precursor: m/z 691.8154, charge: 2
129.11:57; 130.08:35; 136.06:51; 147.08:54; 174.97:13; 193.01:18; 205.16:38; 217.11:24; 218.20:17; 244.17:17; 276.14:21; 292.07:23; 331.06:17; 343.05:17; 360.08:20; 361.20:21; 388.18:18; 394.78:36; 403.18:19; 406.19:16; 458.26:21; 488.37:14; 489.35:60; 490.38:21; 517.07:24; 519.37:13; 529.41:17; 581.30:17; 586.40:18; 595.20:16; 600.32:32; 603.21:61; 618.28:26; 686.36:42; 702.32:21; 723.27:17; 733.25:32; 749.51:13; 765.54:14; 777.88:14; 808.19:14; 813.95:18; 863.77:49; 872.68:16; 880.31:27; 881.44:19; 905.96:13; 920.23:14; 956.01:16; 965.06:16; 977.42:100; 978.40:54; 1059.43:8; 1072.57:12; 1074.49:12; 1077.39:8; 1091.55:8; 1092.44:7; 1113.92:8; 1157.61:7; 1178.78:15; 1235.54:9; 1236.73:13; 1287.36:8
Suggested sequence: FGSNPFDQDVEK - confident
Monoisotopic mass: 1381.6150 Da; Cleavages seen: 9 of 11; Measured neutral mass: 1381.616 Da; Residues whose order the peaks leave open: Q8-V10
What each peak is:
- 129.11: y1-H2O+
- 147.08: y1+
- 205.16: b2+
- 276.14: y2+
- 292.07: b3+
- 388.18: b4-H2O+
- 406.19: b4+
- 489.35: y8++
- 618.28: y5+
- 733.25: y6+
- 880.31: y7+
- 881.44: y7+ isotope
- 977.42: y8+
- 978.40: y8+ isotope
- 1091.55: y9+
- 1092.44: y9+ isotope
- 1235.54: y11+

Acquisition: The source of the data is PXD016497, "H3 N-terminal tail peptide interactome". The sample was obtained from Xenopus laevis. Recorded for this sample: material: egg extract; extract: biotinylated H3.3 N-terminal tail peptide pull-down, streptavidin beads. Peptides were generated by digestion with trypsin. MS/MS on Orbitrap Fusion, fragmentation by HCD. MS2 resolution: low (0.5 m/z tolerance).